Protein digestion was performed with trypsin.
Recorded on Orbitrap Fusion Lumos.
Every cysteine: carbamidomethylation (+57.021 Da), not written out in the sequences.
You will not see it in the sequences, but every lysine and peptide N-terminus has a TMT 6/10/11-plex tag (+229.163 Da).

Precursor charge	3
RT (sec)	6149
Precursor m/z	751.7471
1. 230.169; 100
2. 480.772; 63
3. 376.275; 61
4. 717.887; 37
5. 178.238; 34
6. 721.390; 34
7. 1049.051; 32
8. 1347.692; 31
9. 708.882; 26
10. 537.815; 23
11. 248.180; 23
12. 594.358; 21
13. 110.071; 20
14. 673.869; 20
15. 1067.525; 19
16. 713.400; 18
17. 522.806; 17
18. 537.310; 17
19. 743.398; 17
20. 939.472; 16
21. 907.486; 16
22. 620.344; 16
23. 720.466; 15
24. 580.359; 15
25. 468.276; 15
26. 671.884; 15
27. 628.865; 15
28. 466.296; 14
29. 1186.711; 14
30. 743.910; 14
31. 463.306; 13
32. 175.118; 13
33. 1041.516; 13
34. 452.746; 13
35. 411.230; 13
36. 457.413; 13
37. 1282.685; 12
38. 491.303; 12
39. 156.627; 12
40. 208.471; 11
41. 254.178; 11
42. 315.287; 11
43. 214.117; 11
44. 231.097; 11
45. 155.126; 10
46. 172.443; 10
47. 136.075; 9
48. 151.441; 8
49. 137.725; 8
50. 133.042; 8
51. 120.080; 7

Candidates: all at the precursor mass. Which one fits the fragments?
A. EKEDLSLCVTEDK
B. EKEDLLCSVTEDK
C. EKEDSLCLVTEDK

(B)
Totals of matched b and y ions: 7 for A, 11 for B and 6 for C.

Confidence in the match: very high
Labelled peaks: 230.169: intact tag, 480.772: b4^2, 376.275: y1, 721.390: y4, 708.882: b8-NH3^2, 673.869: b7^2, 1067.525: y7, 537.310: b5^2, 939.472: b12^2, 907.486: y6, 620.344: y3, 1186.711: b6, 491.303: y2, 133.042: imm(C(cam))